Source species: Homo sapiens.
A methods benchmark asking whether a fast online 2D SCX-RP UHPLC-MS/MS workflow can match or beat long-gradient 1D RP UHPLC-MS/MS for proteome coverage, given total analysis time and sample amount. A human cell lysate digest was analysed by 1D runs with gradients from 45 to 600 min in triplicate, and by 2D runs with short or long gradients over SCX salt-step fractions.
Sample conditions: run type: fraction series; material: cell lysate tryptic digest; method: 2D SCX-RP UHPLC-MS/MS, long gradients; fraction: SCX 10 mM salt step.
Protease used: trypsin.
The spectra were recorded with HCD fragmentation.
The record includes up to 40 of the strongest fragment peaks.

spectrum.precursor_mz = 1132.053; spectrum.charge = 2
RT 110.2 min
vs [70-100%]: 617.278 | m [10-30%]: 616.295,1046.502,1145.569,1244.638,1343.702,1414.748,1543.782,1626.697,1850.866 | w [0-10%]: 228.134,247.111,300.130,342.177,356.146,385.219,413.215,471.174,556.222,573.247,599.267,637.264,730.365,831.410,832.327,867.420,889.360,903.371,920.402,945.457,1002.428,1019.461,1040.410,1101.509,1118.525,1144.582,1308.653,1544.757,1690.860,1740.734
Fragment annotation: b2+ (228.13) | internal NNA (300.13) | b3+ (342.18) | internal PQ[+0.9840]E (356.15) | a4+ (385.22) | b4+ (413.22) | internal PQ[+0.9840]ED (471.17) | b5-NH3+ (556.22) | b5+ (573.25) | y5-H2O+ (599.27) | y5+ (617.28) | y6+ (730.37) | y7+ (831.41) | b7-NH3+ (832.33) | b8-NH3+ (903.37) | b8+ (920.40) | y8+ (945.46) | b9-NH3+ (1002.43) | b9+ (1019.46) | y9+ (1046.50) | b10-NH3+ (1101.51) | b10+ (1118.53) | y10+ (1145.57) | y11+ (1244.64) | y12+ (1343.70) | y13+ (1414.75) | y14+ (1543.78) | y15+ (1690.86) | y16+ (1850.87)
Proposed peptide: INNAC[+57.0215]FEAVVVTNTIPQ[+0.9840]EDK (secure)
Elemental formula: C97H155N25O35S
Monoisotopic mass: 2262.0838 Da
Bond coverage: 14 of 19
Organism: Homo sapiens
Measured neutral mass: 2262.091 Da